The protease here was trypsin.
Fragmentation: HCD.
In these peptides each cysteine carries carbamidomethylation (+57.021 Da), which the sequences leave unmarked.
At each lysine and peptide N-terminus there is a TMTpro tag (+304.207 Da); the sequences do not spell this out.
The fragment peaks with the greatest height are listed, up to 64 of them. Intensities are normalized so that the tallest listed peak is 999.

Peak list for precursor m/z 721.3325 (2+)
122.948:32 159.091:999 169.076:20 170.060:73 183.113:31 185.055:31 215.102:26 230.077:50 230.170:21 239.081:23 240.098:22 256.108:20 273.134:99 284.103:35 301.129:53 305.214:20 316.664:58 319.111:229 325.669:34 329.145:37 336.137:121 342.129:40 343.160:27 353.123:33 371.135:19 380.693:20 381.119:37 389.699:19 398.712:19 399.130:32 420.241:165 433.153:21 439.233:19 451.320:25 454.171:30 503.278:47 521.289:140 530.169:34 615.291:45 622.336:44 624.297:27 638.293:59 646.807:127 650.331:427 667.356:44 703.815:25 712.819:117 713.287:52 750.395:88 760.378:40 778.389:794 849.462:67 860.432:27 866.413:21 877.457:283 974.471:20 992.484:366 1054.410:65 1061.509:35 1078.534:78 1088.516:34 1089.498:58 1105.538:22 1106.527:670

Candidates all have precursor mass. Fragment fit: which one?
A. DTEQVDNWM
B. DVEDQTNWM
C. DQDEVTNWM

A, namely DTEQVDNWM. The b and y ions that match come to 8 for A, 4 for B and 4 for C.

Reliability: near certain
Assignments: 159.091 is W immonium; 215.102 is int. VD; 230.077 is int. DN; 273.134 is int. NW-CO; 301.129 is int. NW; 305.214 is intact tag; 329.145 is int. VDN; 336.137 is y2; 343.160 is int. QVD; 420.241 is b1; 433.153 is y3-NH3; 503.278 is b2-H2O; 521.289 is b2; 622.336 is a3; 650.331 is b3; 712.819 is precursor-NH3²⁺; 750.395 is a4; 760.378 is b4-H2O; 778.389 is b4; 849.462 is a5; 860.432 is b5-NH3; 877.457 is b5; 974.471 is b6-H2O; 992.484 is b6; 1078.534 is a7; 1088.516 is b7-H2O; 1089.498 is b7-NH3; 1106.527 is b7